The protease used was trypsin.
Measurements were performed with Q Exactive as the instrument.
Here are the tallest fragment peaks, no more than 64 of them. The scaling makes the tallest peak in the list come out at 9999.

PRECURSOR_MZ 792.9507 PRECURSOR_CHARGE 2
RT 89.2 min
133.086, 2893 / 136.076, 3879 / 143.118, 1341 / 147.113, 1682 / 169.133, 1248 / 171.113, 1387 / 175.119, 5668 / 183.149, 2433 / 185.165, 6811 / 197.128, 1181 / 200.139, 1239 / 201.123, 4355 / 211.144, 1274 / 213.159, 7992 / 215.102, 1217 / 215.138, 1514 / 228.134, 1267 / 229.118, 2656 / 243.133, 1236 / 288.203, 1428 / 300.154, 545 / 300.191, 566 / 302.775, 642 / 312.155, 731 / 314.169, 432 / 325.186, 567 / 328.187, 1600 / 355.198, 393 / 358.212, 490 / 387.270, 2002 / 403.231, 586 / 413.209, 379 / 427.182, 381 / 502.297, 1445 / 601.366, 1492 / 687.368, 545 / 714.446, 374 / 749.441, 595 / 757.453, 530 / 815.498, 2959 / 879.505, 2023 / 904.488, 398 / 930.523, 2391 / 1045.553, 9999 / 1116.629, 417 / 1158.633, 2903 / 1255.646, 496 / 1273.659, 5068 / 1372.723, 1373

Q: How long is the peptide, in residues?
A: It contains 14 residues.

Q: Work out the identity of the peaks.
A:
175.119	y1+ +R
288.203	y2+ +L
387.270	y3+ +V
502.297	y4+ +D
601.366	y5+ +V
714.446	y6+ +L
815.498	y7+ +T
930.523	y8+ +D
1045.553	y9+ +N(deam)
1158.633	y10+ +L
1273.659	y11+ +D
1372.723	y12+ +V
213.159	b2+ +VL
1255.646	y11-H2O+
185.165	a2+
197.128	internal TL-H2O
201.123	internal DL-CO
215.102	internal VD
215.138	internal TL
229.118	internal DL
314.169	internal VDV
328.187	internal LVD

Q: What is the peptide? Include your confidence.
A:
1. VLVDLN(deam)DTLVDVLR	0.99

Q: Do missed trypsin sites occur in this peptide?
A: Count: 0.

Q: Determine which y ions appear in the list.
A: y1, y2, y3, y4, y5, y6, y7, y8, y9, y10, y11 and y12.